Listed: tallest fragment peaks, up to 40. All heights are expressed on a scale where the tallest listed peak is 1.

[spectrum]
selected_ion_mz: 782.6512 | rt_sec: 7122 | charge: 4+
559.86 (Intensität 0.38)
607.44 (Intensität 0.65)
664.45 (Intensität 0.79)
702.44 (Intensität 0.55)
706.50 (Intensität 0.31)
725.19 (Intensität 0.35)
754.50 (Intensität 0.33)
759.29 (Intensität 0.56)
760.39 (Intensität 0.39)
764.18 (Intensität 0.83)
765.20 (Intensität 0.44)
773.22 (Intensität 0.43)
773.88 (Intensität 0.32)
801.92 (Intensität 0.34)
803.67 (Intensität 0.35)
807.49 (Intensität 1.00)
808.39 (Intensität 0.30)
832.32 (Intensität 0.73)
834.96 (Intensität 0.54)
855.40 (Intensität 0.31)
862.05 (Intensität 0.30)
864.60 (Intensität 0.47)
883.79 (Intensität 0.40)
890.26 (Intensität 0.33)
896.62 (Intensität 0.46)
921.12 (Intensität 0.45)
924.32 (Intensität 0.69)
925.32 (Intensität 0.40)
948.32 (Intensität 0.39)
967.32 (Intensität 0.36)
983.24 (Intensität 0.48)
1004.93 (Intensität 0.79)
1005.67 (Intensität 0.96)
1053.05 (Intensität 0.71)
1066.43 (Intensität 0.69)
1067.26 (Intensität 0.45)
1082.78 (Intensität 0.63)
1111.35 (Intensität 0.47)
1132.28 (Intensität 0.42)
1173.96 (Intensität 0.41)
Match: K(cm)YLQEIC(cam)AVDQDFVKNPDVTVEAFLK
Confidence: speculative
Alternative assignments: KYLQEIC(cam)AVDQDFVK(cm)NPDVTVEAFLK - speculative
The site of the modification is ambiguous.
Observed mass: 3126.576 Da
Fragment annotation for the leading candidate: 807.49: y7+ | 1005.67: b16++ | 607.44: y5+ | 834.96: b13++ | 983.24: y17++ | 948.32: b15++ | 706.50: y6+ | 808.39: y7+ 13C

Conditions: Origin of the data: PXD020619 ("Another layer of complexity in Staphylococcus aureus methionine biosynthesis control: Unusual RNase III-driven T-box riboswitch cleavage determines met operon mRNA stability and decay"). Species of origin: Staphylococcus aureus subsp. aureus str. Newman. The sample: strain: Newman; material: cells; medium: chemically defined medium without methionine; treatment: methionine addition after methionine deprivation; dose: 10 mM methionine; time: 240 min after methionine addition; method: Orbitrap Elite, label-free. Protein cleavage by trypsin. The method of fragmentation was CID. Fragment m/z values are accurate only to about 0.5.